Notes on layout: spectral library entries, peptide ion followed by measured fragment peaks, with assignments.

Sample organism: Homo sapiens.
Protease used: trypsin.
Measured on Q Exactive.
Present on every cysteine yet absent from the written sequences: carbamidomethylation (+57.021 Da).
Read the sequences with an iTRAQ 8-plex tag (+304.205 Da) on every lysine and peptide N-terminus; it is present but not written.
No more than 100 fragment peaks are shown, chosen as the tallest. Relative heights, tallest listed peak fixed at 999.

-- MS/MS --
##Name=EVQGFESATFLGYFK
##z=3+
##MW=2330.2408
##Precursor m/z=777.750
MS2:
1253.619, 56 (b9) / 1248.648, 47 / 1236.619, 141 (b9-17) / 1235.632, 222 (b9-18) / 1152.590, 56 (b8)
1081.540, 48 (b7) / 1063.537, 107 (b7-18) / 1046.571, 50 / 995.508, 127 / 994.517, 235 (b6)
933.492, 151 / 932.542, 101 (y5 M+1) / 931.544, 94 (y5) / 911.437, 53 / 865.470, 244 (b5)
838.479, 54 / 837.469, 49 (a5) / 820.444, 112 / 818.471, 470 (y4) / 761.446, 165 (y3)
726.398, 154 / 718.402, 398 (b4) / 677.846, 47 / 661.377, 377 (b3) / 627.320, 51
609.312, 53 / 598.385, 344 (y2) / 580.358, 129 / 564.401, 155 / 562.349, 57
533.325, 262 (b2) / 508.337, 103 / 505.330, 49 (a2) / 451.315, 999 (y1) / 434.251, 483 (b1)
433.238, 110 / 420.238, 105 / 418.293, 184 / 418.221, 114 / 404.278, 199
376.246, 46 / 359.703, 153 / 305.209, 365 (intact tag) / 277.119, 51 / 272.170, 51
261.159, 47 / 259.093, 600 / 257.093, 205 / 255.086, 276 / 253.079, 100
249.124, 54 / 242.114, 232 / 233.166, 116 / 229.118, 48 / 228.134, 47
227.103, 100 / 226.119, 60 / 223.201, 118 / 221.195, 292 / 219.193, 564
215.139, 53 / 205.190, 244 / 205.098, 60 / 203.184, 376 / 201.183, 882
201.123, 102 / 197.128, 135 / 183.149, 106 / 183.113, 113 / 177.102, 99
175.119, 341 / 173.093, 53 / 169.133, 139 / 166.101, 47 / 163.111, 156
163.098, 266 / 162.095, 206 / 161.111, 124 / 160.088, 166 / 159.104, 117
159.092, 343 / 157.097, 53 / 155.081, 52 / 149.116, 97 / 147.109, 313
145.110, 175 / 145.100, 378 / 143.100, 363 / 141.102, 96 / 141.093, 245
139.087, 162 / 136.076, 618 (Y immonium) / 131.081, 54 / 130.065, 105 / 129.102, 110
129.066, 61 / 110.072, 503 / 103.054, 111 / 102.056, 182 (E immonium) / 101.071, 150 (Q immonium)
Probability: 99%